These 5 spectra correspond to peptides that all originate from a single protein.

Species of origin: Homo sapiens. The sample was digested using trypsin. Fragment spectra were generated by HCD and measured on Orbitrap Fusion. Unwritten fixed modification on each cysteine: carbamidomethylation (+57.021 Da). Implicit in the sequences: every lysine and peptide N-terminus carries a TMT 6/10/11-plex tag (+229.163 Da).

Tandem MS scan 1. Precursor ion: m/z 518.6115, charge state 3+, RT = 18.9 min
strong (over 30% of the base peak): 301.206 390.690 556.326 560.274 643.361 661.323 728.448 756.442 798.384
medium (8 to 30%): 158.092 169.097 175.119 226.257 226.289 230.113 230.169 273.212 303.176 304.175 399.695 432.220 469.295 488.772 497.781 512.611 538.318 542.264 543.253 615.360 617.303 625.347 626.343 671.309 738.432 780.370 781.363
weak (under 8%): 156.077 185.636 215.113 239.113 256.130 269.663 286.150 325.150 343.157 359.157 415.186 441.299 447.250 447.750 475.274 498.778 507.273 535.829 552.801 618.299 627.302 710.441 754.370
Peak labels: y_1 +R 175.119; y_3 +AG 303.176; y_4 +E 432.220; y_5 +Q 560.274; y_6 +T 661.323; y_7 +H 798.384; y_7++ 399.695; b_1 +A 301.206; b_3 +PA 469.295; b_4 +S 556.326; b_5 +S 643.361; b_6 +L 756.442; b_7++ +H 447.250; b_8++ +T 497.781; y_1-NH3 158.092; y_2-NH3 215.113; y_3-NH3 286.150; y_4-NH3 415.186; y_5-H2O 542.264; y_5-NH3 543.253; y_7-H2O 780.370; y_7-NH3 781.363; y_7-H2O++ 390.690; b_4-H2O 538.318; b_5-H2O 625.347; b_6-H2O 738.432; b_8-H2O++ 488.772; b_9-H2O++ 552.801; a_1 273.212; a_3 441.299; a_5 615.360; a_6 728.448; p-H2O+++ 512.611; int(PA) 169.097; int(TQ) 230.113; int(HT) 239.113; int(PAS) 256.130; int(PASS) 343.157; int(TQE) 359.157; cleaved tag 230.169
Match: APASSLHTQEAGR
Confidence: very high

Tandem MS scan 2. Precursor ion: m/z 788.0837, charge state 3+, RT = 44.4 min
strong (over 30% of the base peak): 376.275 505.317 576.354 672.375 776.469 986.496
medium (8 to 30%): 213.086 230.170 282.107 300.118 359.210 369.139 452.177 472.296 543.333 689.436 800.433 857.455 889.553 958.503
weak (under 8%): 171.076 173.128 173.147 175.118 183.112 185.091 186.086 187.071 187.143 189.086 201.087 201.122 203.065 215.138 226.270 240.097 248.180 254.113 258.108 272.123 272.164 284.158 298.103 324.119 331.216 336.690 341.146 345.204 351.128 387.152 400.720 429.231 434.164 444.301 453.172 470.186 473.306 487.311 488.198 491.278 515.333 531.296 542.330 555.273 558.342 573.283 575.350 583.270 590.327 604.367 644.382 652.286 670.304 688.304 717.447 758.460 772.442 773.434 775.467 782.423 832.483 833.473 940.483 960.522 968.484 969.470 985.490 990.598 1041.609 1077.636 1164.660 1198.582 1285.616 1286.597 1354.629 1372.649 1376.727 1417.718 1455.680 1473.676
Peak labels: y_1 +K 376.275; y_2 +E 505.317; y_3 +A 576.354; y_4 +L 689.436; y_5 +S 776.469; y_6 +L 889.553; y_7 +T 990.598; y_8 +S 1077.636; y_9 +S 1164.660; b_1 +E 359.210; b_2 +L 472.296; b_3 +A 543.333; b_4 +E 672.375; b_5 +Q 800.433; b_6 +G 857.455; b_7 +E 986.496; b_9 +PD 1198.582; b_10 +S 1285.616; b_11 +S 1372.649; b_12 +T 1473.676; y_2-H2O 487.311; y_3-H2O 558.342; y_5-H2O 758.460; b_7-H2O 968.484; b_7-NH3 969.470; b_11-H2O 1354.629; b_12-H2O 1455.680; a_1 331.216; a_2 444.301; a_3 515.333; a_4 644.382; a_5 772.442; a_7 958.503; int(ST-H2O) 171.076; int(LS-CO) 173.128; int(LS-H2O) 183.112; int(PD-CO) 185.091; int(QG) 186.086; int(GE) 187.071; int(TL-CO) 187.143; int(ST) 189.086; int(AE) 201.087; int(LS) 201.122; int(DS) 203.065; int(PD) 213.086; int(TL) 215.138; int(EQ-H2O) 240.097; int(EQ) 258.108; int(PDS-H2O) 282.107; int(PDS) 300.118; int(PDSS) 387.152; int(PDSST) 488.198; cleaved tag 230.170
Match: ELAEQGEPDSSTLSLAEK
Confidence: very high

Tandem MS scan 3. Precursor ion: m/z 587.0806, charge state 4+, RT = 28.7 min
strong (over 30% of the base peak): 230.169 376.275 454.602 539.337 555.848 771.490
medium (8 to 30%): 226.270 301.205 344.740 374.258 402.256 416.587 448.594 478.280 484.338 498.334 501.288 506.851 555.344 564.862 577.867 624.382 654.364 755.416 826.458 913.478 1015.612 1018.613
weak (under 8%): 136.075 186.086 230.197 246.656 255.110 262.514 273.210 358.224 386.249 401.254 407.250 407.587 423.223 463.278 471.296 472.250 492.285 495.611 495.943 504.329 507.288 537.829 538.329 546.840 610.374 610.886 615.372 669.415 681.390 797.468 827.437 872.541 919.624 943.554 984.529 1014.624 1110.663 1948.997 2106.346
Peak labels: y_1 +K 376.275; y_2 +Y 539.337; y_3 +D 654.364; y_4 +T 755.416; y_6 +SA 913.478; b_2++ +TK 344.740; b_5++ +PPL 498.334; b_6++ +D 555.848; b_7++ +H 624.382; b_7+++ 416.587; b_8+++ +N 454.602; b_9+++ +A 478.280; b_10+++ +S 507.288; b_6-H2O++ 546.840; b_7-H2O++ 615.372; int(NA) 186.086; int(PPLD) 423.223; imm Y 136.075; cleaved tag 230.169
Match: TKPPLDHNASATDYK
Confidence: very high

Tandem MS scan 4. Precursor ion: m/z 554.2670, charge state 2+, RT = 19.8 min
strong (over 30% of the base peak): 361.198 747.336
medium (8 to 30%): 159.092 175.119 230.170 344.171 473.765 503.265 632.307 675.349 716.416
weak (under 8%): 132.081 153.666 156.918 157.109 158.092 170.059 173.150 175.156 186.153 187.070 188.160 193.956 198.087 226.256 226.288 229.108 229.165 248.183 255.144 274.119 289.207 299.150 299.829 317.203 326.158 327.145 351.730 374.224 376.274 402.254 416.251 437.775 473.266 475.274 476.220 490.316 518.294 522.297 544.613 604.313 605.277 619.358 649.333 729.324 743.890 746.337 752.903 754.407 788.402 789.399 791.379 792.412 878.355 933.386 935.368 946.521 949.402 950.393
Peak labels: y_1 +R 175.119; y_2 +W 361.198; y_3 +D 476.220; b_1 +S 317.203; b_2 +G 374.224; b_3 +E 503.265; b_4 +E 632.307; b_5 +D 747.336; y_1-H2O 157.109; y_1-NH3 158.092; y_2-NH3 344.171; b_5-H2O 729.324; a_1 289.207; a_3 475.274; a_4 604.313; int(GE) 187.070; imm W 159.092; cleaved tag 230.170
Match: SGEEDWR
Confidence: very high

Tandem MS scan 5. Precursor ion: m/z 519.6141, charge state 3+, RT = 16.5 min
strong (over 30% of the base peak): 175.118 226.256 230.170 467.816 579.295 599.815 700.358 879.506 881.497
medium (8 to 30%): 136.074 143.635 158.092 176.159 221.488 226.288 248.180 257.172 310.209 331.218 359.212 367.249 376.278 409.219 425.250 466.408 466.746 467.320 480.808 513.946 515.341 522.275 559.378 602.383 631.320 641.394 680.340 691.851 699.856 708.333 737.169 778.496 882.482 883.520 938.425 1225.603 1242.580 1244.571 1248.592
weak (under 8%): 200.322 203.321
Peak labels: y_1 +R 175.118; y_3++ +SK 310.209; y_5++ +TE 425.250; y_8++ +YGE 599.815; b_1 +E 359.212; b_2 +Y 522.275; b_3 +G 579.295; b_4 +E 708.333; b_6 +TE 938.425; b_8++ +SK 691.851; y_1-NH3 158.092; y_2-NH3 515.341; y_3-NH3 602.383; a_1 331.218; a_4 680.340; p-NH3+++ 513.946; imm Y 136.074; cleaved tag 230.170
Match: EYGETESKR
Confidence: high

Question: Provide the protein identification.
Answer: Supervillin (SVIL, O95425).